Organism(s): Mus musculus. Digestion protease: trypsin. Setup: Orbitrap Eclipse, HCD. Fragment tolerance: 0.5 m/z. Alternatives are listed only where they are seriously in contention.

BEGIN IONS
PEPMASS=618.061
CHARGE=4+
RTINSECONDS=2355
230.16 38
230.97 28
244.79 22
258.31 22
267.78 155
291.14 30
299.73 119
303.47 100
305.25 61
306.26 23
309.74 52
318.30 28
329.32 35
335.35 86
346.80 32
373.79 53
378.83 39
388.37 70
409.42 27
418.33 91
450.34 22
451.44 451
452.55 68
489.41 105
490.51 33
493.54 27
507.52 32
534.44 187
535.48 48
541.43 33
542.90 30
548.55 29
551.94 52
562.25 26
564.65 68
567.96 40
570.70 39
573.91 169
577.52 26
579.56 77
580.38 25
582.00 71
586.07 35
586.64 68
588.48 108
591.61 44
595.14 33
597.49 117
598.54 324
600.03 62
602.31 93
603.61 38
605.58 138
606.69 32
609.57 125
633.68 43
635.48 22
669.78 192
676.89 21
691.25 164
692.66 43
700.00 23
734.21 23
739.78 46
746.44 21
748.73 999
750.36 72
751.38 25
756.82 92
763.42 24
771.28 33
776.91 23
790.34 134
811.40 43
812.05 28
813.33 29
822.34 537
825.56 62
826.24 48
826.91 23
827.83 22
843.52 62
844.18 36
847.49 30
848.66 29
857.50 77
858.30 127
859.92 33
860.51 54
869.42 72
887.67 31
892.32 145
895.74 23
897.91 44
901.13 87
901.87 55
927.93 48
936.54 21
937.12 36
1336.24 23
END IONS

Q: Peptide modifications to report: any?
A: Yes, this peptide carries a TMTpro tag on the N-terminus, oxidation on M11, oxidation on M15 and a TMTpro tag on K16.

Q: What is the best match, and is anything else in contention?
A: [+304.2071]-LAEQAERYDDM[+15.9949]ASAM[+15.9949]K[+304.2071]
Confidence in the match: 99%

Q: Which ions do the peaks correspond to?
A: y2++ 299.73 | y3++ 335.35 | b1+ 418.33 | y1+ 451.44 | y1+ 13C 452.55 | b2+ 489.41 | b2+ 13C 490.51 | y2+ 598.54 | y3+ 669.78 | b9++ 691.25 | b4+ 746.44 | b10++ 748.73 | y4+ 756.82 | b11++ 822.34 | b13-H2O++ 892.32 | b13++ 901.13

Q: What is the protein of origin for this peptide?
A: 14-3-3 protein eta (Ywhah, P68510), residues 13 to 28.

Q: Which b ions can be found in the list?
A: b1, b2, b4, b9, b10, b11 and b13.

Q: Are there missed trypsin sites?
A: Yes: after R7 (1 in all).

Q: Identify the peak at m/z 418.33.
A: m/z 418.33 represents b1+, namely the first residue (L), charge 1+.